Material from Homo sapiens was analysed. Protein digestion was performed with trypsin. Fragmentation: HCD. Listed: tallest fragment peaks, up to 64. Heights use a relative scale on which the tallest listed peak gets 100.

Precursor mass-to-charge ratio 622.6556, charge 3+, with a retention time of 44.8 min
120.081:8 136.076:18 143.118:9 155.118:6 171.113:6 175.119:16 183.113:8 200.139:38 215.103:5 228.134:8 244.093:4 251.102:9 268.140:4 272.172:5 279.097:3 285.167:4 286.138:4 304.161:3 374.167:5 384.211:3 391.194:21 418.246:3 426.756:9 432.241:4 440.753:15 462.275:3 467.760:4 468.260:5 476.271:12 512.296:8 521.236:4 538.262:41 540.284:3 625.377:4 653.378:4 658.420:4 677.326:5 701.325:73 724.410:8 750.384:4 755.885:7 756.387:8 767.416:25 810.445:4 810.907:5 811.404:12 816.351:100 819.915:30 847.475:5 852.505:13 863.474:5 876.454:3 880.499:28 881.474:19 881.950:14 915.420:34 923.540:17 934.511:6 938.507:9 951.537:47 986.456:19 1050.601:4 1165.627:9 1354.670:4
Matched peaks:
  120.081 imm(F)
  136.076 imm(Y)
  143.118 GL-CO internal
  171.113 GL internal
  175.119 y1
  200.139 a2
  215.103 VD internal
  228.134 b2
  251.102 DY-CO internal
  279.097 DY internal
  285.167 QR internal
  286.138 AVD internal
  304.161 y2
  374.167 y3-NH3
  384.211 b7++
  391.194 y3
  432.241 b8-NH3++
  440.753 b8++
  467.760 b9-NH3++
  468.260 b9-NH3++ isotope
  476.271 b9++
  512.296 b4
  521.236 y4-NH3
  538.262 y4
  701.325 y5
  750.384 b7-NH3
  755.885 y13++
  756.387 y13++ isotope
  767.416 b7
  810.907 y14-H2O++
  811.404 y14-NH3++
  816.351 y6
  819.915 y14++
  852.505 a8
  863.474 b8-NH3
  876.454 y15++
  880.499 b8
  915.420 y7
  923.540 a9
  934.511 b9-NH3
  951.537 b9
  986.456 y8
  1050.601 b10
  1165.627 b11
  1354.670 y12
What it could be:
* NLQRPTGLAVDYFSER | firm, 99%
Monoisotopic mass: 1864.9432 Da; Backbone bonds with an ion: 13 of 15; Protein match: Low-density lipoprotein receptor-related protein 1B (LRP1B, Q9NZR2); Protein positions: 4069-4084; Precursor neutral mass: 1864.945 Da